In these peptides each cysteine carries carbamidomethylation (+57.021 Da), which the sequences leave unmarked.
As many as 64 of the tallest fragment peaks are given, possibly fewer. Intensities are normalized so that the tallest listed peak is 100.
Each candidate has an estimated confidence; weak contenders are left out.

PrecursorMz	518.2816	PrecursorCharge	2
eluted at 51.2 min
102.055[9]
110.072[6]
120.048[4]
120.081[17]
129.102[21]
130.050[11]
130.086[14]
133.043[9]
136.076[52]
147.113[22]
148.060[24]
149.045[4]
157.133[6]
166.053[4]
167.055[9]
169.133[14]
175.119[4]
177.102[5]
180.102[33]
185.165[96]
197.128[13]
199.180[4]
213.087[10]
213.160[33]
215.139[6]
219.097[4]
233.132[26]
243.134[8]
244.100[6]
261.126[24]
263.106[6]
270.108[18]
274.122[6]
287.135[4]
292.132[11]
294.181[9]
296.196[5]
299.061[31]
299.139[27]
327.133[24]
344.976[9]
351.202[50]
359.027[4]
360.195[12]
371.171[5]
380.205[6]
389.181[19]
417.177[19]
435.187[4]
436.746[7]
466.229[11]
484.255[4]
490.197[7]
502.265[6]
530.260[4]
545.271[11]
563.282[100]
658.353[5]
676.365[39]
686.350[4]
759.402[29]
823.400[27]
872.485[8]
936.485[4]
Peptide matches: {"VLM(+15.99)LPDGFK": 0.99}
Elemental formula: C48H78N10O13S
Precursor error: +1.5 ppm
Share of listed intensity explained: 59%
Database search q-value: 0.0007
Precursor neutral mass: 1034.549 Da
Residues the ladder does not order: none
Assigned peaks: imm(F) = 120.081, y1-18 = 129.102, y1-17 = 130.086, y1 = 147.113, a2 = 185.165, internal PD = 213.087, b2 = 213.160, internal LM(+15.99)-28 = 233.132, internal LM(+15.99) = 261.126, internal PDG = 270.108, y2 = 294.181, b3-64 = 296.196, y3 = 351.202, b3 = 360.195, internal PDGF = 417.177, y4 = 466.229, y5-18 = 545.271, y5 = 563.282, y6-18 = 658.353, y6 = 676.365, y7-64 = 759.402, y7 = 823.400, y8-64 = 872.485, y8 = 936.485

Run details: This one is from Synechococcus elongatus PCC 7942 = FACHB-805. Sample details: strain: PCC 7942; material: isolated thylakoid membranes; genotype: wild type; medium: BG11; treatment: growth light (40 µmol photons m-2 s-1); time: 14 days. Digestion was done with trypsin. Mass spectrometer used: Q Exactive.